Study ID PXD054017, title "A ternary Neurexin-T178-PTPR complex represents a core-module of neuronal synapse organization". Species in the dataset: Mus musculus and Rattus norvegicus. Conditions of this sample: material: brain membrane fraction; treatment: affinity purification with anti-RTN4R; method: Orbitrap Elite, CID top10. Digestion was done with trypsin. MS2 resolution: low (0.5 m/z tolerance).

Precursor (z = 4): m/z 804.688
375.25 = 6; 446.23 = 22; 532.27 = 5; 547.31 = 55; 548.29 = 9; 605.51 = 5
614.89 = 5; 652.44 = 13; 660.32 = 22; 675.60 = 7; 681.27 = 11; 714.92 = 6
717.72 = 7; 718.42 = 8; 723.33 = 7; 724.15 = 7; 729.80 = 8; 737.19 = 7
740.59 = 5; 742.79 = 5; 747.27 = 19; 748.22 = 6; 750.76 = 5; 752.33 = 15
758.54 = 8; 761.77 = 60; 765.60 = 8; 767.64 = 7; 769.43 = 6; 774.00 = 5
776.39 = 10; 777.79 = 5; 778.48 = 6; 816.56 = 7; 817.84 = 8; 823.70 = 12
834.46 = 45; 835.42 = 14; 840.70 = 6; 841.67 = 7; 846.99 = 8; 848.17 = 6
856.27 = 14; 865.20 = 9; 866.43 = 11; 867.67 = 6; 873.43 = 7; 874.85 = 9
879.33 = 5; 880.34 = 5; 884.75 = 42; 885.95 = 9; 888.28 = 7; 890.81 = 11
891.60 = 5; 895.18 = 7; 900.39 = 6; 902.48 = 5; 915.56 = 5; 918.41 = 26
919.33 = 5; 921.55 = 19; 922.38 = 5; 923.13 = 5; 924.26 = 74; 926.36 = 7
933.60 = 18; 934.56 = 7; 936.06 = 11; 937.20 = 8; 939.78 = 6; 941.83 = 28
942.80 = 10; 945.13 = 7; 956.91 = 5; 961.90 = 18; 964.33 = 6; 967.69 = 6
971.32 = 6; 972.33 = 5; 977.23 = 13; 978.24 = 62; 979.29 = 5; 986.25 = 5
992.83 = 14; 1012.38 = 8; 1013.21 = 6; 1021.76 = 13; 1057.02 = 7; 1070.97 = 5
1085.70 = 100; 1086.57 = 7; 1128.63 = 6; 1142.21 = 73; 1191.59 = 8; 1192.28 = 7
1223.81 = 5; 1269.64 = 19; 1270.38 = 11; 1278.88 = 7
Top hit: (+27.99)-NLDIERPTYTNLNRLISQIVSSITASLR 60%
Peak identities: b18^2 at 1085.70 | b24^3 at 924.26 | b19^2 at 1142.21 | b16^2 at 978.24 | b19^3 at 761.77 | y5 at 547.31 | y8 at 834.46 | y6 at 660.32 | y4 at 446.23 | y7 at 747.27 | b15^2 at 921.55 | b22-18^2 at 1269.64 | y9 at 933.60 | b6-17 at 752.33 | y8+i at 835.42 | b17^2 at 1021.76 | b16^3 at 652.44 | y17^2 at 936.06 | b7 at 866.43 | b14^2 at 865.20 | y5+i at 548.29 | b12^2 at 729.80 | b20^2 at 1191.59 | y9+i at 934.56 | y3 at 375.25 | b6 at 769.43 | y7+i at 748.22